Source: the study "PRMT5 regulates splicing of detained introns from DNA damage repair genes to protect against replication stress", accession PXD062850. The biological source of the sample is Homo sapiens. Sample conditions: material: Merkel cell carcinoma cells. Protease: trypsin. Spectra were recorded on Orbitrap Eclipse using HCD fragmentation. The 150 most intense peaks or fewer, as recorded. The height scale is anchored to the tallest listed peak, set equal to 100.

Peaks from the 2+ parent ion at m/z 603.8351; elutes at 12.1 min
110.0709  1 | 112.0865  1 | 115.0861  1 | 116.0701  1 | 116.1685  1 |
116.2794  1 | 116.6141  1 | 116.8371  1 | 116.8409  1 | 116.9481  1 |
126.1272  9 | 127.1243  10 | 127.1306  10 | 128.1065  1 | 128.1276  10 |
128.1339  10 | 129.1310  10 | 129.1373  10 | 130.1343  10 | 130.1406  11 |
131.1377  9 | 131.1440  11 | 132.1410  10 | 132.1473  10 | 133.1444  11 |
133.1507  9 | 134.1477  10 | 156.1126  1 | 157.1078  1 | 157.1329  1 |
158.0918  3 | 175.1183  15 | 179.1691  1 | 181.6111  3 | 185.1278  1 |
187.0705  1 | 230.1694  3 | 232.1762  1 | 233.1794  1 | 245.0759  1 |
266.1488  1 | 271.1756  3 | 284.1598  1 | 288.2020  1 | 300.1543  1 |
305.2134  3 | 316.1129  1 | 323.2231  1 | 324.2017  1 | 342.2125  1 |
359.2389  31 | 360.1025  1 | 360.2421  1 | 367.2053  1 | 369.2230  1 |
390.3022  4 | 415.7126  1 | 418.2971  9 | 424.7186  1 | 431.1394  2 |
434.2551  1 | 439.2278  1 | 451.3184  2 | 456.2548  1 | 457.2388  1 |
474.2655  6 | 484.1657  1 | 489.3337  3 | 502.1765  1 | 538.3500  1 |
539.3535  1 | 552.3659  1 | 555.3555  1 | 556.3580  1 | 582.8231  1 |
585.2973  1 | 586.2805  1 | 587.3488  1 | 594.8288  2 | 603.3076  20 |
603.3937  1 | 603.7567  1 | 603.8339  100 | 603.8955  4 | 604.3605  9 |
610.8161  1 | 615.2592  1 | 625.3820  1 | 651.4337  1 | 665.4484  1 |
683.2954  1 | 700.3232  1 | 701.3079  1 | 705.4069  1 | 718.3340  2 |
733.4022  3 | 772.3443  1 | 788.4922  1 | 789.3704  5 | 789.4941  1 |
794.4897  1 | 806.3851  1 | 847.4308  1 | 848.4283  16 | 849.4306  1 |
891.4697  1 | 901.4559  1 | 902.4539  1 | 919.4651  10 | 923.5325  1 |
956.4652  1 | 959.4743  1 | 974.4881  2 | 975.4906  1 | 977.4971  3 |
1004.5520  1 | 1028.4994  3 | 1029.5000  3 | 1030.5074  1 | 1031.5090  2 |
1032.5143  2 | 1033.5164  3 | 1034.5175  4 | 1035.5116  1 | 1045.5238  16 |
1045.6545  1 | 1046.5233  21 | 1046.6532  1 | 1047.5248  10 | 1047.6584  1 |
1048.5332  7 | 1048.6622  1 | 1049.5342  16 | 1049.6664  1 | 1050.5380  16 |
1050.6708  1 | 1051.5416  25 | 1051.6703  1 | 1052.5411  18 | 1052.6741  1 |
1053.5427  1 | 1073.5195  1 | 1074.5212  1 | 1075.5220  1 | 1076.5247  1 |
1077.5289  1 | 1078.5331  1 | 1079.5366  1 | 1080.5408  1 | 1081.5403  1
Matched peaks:
mz,ion
175.1183,y1 +R
288.2020,y2 +L
359.2389,y3 +A
474.2655,y4 +D
718.3340,y6 +DE
789.3704,y7 +A
418.2971,b1 +(tmtpro)-I
489.3337,b2 +A
733.4022,b4 +DE
848.4283,b5 +D
919.4651,b6 +A
157.1078,y1-18
158.0918,y1-17
271.1756,y2-17
342.2125,y3-17
456.2548,y4-18
457.2388,y4-17
585.2973,y5-18
586.2805,y5-17
700.3232,y6-18
701.3079,y6-17
772.3443,y7-17
901.4559,b6-18
390.3022,a1
705.4069,a4
891.4697,a6
594.8288,prec-18(2+)
603.8339,prec(2+)
157.1329,int(AL-28)
185.1278,int(AL)
187.0705,int(AD)
245.0759,int(DE)
300.1543,int(DAL)
316.1129,int(ADE)
360.1025,int(DED)
431.1394,int(ADED)
112.0865,immonium R-17
305.2134,whole tag
126.1272,tag reporter
127.1243,tag reporter
127.1306,tag reporter
128.1276,tag reporter
128.1339,tag reporter
129.1310,tag reporter
129.1373,tag reporter
130.1343,tag reporter
130.1406,tag reporter
131.1377,tag reporter
131.1440,tag reporter
132.1410,tag reporter
132.1473,tag reporter
133.1444,tag reporter
133.1507,tag reporter
134.1477,tag reporter
360.2421,y3+i
849.4306,b5+i
Peptide call: (tmtpro)-IADEDALR (0.99)
Matched intensity: 62% | Protein match: E3 ubiquitin-protein ligase BRE1B (RNF40, O75150) | Observed mass: 1205.656 Da | Stretches of unproven order: D3-E4